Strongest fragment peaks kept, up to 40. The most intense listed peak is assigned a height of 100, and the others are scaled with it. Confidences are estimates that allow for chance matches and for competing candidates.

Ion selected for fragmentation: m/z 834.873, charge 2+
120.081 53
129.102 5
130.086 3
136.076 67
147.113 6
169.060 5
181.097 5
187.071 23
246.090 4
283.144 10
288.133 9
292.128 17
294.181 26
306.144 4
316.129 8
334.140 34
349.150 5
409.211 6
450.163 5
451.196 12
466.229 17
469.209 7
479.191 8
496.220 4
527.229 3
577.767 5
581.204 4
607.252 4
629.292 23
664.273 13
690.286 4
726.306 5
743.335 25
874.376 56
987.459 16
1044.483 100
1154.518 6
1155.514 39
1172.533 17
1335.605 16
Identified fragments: y1 (147.113); y2 (294.181); y3 (409.211); y4 (466.229); y5 (629.292); y6 (743.335); y7 (874.376); y8 (987.459); y9 (1044.483); y10 (1172.533); y11 (1335.605); b2 (187.071); b3 (334.140); y1-18 (129.102); y1-17 (130.086); y6-17 (726.306); y10-17 (1155.514); y10-18^2 (577.767); b2-18 (169.060); b3-18 (316.129); b4-18 (479.191); b5-18 (607.252); b6-18 (664.273); a3 (306.144); MN internal (246.090); YQ internal (292.128); YQG internal (349.150); NYGD internal (450.163); GFYQ internal (496.220); immonium F (120.081); immonium Y (136.076)
Putative peptide: EGFYQGIMNYGDFK - 99%
PTMs: none
Elemental formula: C77H105N17O23S
Theoretical neutral mass: 1667.7290 Da
Taxon: Sordaria macrospora
Neutral mass: 1667.731 Da

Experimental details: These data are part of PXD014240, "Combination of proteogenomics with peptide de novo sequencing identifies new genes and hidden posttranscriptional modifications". Sample species: Sordaria macrospora. The sample was digested using trypsin.